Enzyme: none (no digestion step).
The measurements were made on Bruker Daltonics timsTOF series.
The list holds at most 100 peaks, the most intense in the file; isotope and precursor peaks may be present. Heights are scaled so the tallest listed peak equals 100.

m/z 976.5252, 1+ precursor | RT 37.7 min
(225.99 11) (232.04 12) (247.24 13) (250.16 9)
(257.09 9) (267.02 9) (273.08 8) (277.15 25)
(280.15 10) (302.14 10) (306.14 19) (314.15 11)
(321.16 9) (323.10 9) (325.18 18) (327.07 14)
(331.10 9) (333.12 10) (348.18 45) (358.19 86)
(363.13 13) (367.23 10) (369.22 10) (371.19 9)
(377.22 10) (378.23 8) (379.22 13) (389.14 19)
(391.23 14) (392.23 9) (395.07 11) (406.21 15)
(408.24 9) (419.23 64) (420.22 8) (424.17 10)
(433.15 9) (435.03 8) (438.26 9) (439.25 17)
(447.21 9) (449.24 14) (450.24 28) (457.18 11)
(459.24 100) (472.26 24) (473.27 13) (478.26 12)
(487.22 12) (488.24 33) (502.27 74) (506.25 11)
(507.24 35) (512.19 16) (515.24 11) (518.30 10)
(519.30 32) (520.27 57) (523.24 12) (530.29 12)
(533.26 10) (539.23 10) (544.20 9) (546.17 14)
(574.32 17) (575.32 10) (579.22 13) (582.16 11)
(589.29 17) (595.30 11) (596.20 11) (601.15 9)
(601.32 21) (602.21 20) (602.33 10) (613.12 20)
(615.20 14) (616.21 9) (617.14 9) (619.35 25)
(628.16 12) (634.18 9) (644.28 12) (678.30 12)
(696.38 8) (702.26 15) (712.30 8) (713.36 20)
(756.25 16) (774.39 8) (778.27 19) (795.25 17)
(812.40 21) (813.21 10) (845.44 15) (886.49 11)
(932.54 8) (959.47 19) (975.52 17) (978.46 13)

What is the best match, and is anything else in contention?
{"IYAAVTPEL": 0.99}

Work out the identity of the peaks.
y4 (459.24) | y3 (358.19) | b4 (419.23) | b3 (348.18) | b2 (277.15) | b6 (619.35) | b6-H2O (601.32) | precursor-NH3 (959.47) | int. YAA (306.14) | b8 (845.44) | a4 (391.23) | b6-H2O M+1 (602.33) | b5 (518.30) | b4 M+1 (420.22)

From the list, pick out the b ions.
b2, b3, b4, b5, b6 and b8.

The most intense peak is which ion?
That's y4 at m/z 459.24, in other words the last 4 residues (TPEL), charge 1+.